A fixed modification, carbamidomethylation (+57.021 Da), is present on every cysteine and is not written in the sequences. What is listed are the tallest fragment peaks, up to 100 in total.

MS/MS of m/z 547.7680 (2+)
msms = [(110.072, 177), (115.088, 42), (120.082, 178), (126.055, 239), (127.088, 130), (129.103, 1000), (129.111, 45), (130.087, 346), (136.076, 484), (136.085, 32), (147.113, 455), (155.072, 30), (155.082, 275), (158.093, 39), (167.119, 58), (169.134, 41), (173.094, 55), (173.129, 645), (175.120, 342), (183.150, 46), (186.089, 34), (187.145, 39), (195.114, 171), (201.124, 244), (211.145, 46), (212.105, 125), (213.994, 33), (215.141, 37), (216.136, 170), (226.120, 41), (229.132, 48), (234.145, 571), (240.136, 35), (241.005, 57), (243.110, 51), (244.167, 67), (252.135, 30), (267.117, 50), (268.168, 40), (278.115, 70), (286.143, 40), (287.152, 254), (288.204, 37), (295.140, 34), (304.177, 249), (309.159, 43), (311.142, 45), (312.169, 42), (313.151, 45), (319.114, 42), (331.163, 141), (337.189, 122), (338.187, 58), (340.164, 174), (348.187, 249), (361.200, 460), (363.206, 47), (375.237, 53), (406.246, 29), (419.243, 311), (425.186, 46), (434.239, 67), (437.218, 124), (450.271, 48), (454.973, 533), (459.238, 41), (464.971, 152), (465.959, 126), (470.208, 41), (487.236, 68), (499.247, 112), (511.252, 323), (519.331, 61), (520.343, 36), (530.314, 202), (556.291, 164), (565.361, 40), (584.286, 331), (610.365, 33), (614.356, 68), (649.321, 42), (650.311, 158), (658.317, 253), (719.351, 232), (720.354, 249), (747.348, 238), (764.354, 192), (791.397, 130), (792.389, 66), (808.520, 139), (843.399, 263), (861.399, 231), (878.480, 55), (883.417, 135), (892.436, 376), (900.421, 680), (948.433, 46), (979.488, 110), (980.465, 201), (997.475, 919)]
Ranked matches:
#1 PPGGQFYNSK (99%)
Modifications: none | Theoretical neutral mass: 1093.5193 Da | Cleavages seen: 9 of 9 | Neutral mass: 1093.521 Da | Stretches of unproven order: none
Fragment ions: 120.082: F immonium, 127.088: int(PG-CO), 129.103: y1-H2O+, 130.087: y1-NH3+, 136.076: Y immonium, 147.113: y1+, 155.082: int(PG), 158.093: int(GQ-CO), 167.119: a2+, 186.089: int(GQ), 195.114: b2+, 212.105: int(PGG), 216.136: y2-H2O+, 234.145: y2+, 243.110: int(GGQ), 252.135: b3+, 278.115: int(YN), 309.159: b4+, 311.142: int(FY), 331.163: y3-NH3+, 340.164: int(PGGQ), 348.187: y3+, 425.186: int(FYN), 437.218: b5+, 499.247: y9++, 511.252: y4+, 556.291: a6+, 584.286: b6+, 658.317: y5+, 719.351: a7+, 747.348: b7+, 843.399: y7+, 861.399: b8+, 900.421: y8+, 948.433: b9+, 980.465: y9-NH3+, 997.475: y9+

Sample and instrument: The origin of the sample is Homo sapiens. Conditions of this sample: strain: HEK293T; material: cells; method: Q Exactive, data-dependent MS/MS. Acquired with HCD fragmentation.